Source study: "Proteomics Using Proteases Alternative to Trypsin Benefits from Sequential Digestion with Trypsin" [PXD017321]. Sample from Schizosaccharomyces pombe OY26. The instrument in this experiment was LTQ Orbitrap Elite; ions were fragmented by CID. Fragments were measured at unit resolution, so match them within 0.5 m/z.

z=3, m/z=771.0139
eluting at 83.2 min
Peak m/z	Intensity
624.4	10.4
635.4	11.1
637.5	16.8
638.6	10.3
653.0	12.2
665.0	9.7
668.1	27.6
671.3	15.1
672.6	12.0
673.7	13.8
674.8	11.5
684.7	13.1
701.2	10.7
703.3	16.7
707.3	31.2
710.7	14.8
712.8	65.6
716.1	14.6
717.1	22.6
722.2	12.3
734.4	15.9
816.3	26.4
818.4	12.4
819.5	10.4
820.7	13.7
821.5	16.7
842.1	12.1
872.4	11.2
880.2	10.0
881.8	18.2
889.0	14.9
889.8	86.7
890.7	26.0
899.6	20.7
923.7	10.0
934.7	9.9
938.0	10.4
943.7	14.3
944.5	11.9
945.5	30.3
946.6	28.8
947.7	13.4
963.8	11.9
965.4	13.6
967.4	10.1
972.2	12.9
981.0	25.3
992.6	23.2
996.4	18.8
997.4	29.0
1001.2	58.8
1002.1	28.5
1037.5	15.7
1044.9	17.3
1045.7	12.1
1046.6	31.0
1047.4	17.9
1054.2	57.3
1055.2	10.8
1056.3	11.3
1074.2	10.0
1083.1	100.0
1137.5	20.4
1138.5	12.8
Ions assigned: 945.5 y8, 1046.6 y9 +T, 889.8 y15^2, 1054.2 y18^2 +DTI, 671.3 b6, 818.4 b7 +F, 965.4 b8 +F, 1137.5 b10 +GD, 943.7 b17^2, 1001.2 b18^2 +D, 1047.4 y9 13C, 1138.5 b10 13C
Putative IDs: {"GFDTIHFFGDKTYKGGNDYE": "very high"}
Modifications: none; Molecular formula: C106H143N25O34; Calculated monoisotopic mass: 2310.0229 Da; Precursor error: -1.3 ppm; Share of listed intensity explained: 28%; Backbone bonds with an ion: 10 of 19; From protein: Phosphomannomutase (pmm1, Q9UTJ2); Neutral mass: 2310.020 Da